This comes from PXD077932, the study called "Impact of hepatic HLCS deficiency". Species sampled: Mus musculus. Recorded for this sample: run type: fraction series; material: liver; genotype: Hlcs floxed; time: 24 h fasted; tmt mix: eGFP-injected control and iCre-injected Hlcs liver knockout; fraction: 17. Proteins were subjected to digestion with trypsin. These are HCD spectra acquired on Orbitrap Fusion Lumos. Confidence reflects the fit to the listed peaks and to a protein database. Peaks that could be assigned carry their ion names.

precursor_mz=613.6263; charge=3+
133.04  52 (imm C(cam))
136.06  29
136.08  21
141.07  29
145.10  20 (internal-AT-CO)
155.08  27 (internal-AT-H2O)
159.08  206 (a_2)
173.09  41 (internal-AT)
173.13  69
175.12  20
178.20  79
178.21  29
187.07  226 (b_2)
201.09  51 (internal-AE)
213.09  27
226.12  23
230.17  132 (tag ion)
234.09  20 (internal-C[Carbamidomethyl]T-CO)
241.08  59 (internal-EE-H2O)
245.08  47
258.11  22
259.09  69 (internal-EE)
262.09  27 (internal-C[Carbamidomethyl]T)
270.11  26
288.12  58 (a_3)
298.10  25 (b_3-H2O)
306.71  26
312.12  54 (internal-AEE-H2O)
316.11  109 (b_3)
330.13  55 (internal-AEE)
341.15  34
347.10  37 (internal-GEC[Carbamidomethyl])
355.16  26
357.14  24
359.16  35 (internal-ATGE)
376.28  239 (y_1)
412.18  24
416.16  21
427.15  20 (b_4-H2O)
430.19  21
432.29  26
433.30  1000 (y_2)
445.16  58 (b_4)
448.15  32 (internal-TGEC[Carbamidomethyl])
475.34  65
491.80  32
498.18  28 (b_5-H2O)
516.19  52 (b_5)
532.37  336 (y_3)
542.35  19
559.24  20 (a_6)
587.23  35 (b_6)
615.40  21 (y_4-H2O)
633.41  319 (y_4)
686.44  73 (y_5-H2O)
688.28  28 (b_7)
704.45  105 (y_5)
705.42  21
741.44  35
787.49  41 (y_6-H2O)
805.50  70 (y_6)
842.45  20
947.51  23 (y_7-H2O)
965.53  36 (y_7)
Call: DAEEAATGEC[Carbamidomethyl]TATVGK[TMT6plex] (secure, 99%)
Mods: carbamidomethylation on C10 and a TMT 6/10/11-plex tag on K16 | Precursor mass error: +0.2 ppm | Bonds covered: 13 of 15 | Protein: Kininogen-1 (Kng1, O08677) | Order taken from the database: D1-A2, G8-E9